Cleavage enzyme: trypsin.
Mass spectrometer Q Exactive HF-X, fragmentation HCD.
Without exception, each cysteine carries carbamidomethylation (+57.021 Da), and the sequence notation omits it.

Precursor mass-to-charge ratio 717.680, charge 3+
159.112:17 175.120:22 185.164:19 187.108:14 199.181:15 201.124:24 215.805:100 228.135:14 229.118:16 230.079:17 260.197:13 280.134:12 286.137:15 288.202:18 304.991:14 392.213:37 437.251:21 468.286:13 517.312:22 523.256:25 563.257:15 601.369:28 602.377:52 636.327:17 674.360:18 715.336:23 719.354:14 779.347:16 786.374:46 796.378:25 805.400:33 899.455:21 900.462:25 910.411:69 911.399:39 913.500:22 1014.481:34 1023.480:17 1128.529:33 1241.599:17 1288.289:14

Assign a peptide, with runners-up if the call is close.
SVLHYDAIDNINCLMSGTK - 99%

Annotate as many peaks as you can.
159.112 [a2] | 187.108 [b2] | 201.124 [internal-ID-28] | 228.135 [internal-NI] | 229.118 [internal-ID] | 392.213 [y4] | 437.251 [b4] | 523.256 [y5] | 636.327 [y6] | 715.336 [b6] | 779.347 [y7-17] | 786.374 [b7] | 796.378 [y7] | 899.455 [b8] | 910.411 [y8] | 1014.481 [b9] | 1023.480 [y9] | 1128.529 [b10] | 1241.599 [b11]

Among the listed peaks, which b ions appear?
b2, b4, b6, b7, b8, b9, b10 and b11.